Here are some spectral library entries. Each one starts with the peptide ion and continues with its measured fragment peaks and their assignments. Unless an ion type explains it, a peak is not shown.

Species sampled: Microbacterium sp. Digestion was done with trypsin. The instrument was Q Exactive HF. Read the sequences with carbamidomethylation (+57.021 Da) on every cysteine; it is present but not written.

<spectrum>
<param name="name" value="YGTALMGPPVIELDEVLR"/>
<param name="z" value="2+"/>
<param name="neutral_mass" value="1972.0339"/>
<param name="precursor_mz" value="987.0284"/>
<mzs>136.076 175.120 212.103 221.092 230.114 304.129 322.141 343.199 375.166 393.178 478.269 488.250 506.264 516.315 619.289 1182.663 1279.734 1336.753 1467.771</mzs>
<intensities>825 327 233 94 257 242 272 105 252 78 242 137 87 117 88 109 735 999 456</intensities>
<ion>"immonium Y" "y1" "GTA-H2O internal" "b2" "GTA internal" "b3-H2O" "b3" "GTAL internal" "b4-H2O" "b4" "a5" "b5-H2O" "b5" "y4" "b6-H2O" "y10" "y11" "y12" "y13"</ion>
</spectrum>
Match confidence: 0.99

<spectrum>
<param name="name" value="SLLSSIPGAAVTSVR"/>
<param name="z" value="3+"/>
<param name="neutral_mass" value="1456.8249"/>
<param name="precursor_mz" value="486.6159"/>
<mzs>127.087 143.118 155.081 171.113 173.129 175.120 183.114 201.123 226.119 227.175 257.159 270.144 288.158 296.197 297.157 314.209 361.220 383.228 462.266 470.259 561.336 632.371 703.410 760.433 857.483</mzs>
<intensities>31 110 209 30 999 180 28 504 140 37 34 175 38 39 102 51 154 81 475 35 299 185 85 226 428</intensities>
<ion>"PG-CO internal" "AV-CO internal" "PG internal" "AV internal" "a2" "y1" "b2-H2O" "b2" "PGA internal" "LL internal" "y2-NH3" "LSS-H2O internal" "LSS internal" "b3-H2O" "PGAA internal" "b3" "y3" "b4-H2O" "y4" "b5-H2O" "y5" "y6" "y7" "y8" "y9"</ion>
</spectrum>
Match confidence: 0.99

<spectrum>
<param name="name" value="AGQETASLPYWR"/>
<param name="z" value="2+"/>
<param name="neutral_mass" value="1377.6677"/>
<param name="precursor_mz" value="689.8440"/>
<mzs>101.071 129.066 136.075 173.129 175.119 186.088 201.124 257.125 258.109 386.168 621.314 734.399 821.426 892.467 993.520 1122.552</mzs>
<intensities>999 148 175 382 184 359 117 318 100 102 894 314 736 456 822 332</intensities>
<ion>"a2" "b2" "immonium Y" "SL-CO internal" "y1" "GQ internal" "SL internal" "b3" "QE internal" "b4" "y4" "y5" "y6" "y7" "y8" "y9"</ion>
</spectrum>
Match confidence: 0.99